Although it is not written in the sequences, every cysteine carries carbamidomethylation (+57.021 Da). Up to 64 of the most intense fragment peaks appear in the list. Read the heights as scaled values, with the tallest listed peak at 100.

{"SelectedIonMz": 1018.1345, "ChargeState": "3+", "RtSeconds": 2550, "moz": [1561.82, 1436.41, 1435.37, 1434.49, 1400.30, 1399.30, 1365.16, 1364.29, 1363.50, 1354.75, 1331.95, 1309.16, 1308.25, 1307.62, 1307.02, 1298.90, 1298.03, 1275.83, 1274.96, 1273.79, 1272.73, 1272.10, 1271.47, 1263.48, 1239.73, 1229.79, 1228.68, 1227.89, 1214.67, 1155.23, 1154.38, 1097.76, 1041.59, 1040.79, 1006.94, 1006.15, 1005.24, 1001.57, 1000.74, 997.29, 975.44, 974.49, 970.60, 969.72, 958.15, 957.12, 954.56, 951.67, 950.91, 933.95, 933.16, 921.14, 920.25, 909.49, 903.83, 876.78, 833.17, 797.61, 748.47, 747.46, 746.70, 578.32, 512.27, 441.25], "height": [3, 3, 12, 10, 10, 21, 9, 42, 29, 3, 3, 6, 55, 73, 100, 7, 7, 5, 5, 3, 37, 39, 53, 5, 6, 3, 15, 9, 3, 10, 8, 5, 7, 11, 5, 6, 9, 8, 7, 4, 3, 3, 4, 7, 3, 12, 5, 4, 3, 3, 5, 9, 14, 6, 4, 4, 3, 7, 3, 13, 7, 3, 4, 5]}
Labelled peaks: 441.25 is b5 | 512.27 is b6 | 578.32 is y5 | 833.17 is y14^2 | 920.25 is y16^2 | 969.72 is y17^2 | 1005.24 is y18^2 | 1040.79 is y19^2 | 1154.38 is y21^2 | 1214.67 is b13 | 1227.89 is y22^2 | 1271.47 is y23^2 | 1307.02 is y24^2 | 1363.50 is y25^2 | 1434.49 is y27^2
Possible sequences:
1) GQAAIASM(ox)NLAAVSSATPCRPCEDGTWSK, near certain
Modifications: oxidation on M8
Calculated monoisotopic mass: 3051.3848 Da
Explained intensity: 34%
Bond coverage: 12 of 28
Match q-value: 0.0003
From protein: Tyrosine-protein kinase ephrin type A/B receptor-like domain-containing protein (CHLRE_16g650600v5, A8J9H7)
Location: 1371-1399
Species: Chlamydomonas reinhardtii
Stretches of unproven order: G1-Q2, N9-L10, A16-D24, G25-K29

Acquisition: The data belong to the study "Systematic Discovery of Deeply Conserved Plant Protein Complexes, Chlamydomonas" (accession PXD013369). Organism of origin: Chlamydomonas reinhardtii. Co-fractionation mass spectrometry (CF-MS) of Chlamydomonas reinhardtii native protein extracts, used to find conserved plant protein complexes. Whole-organism extract of strain UTEX 90 was separated by size exclusion and by ion exchange chromatography. An attempted nuclear extract of the cell-wall-less strain UTEX 2337 was separated by size exclusion. Each fraction was analysed by LC-MS/MS. Recorded for this sample: run type: fraction series; material: whole cells; fraction: 50. Digestion enzyme: trypsin. Fragmented by CID. Fragment m/z values are accurate only to about 0.5.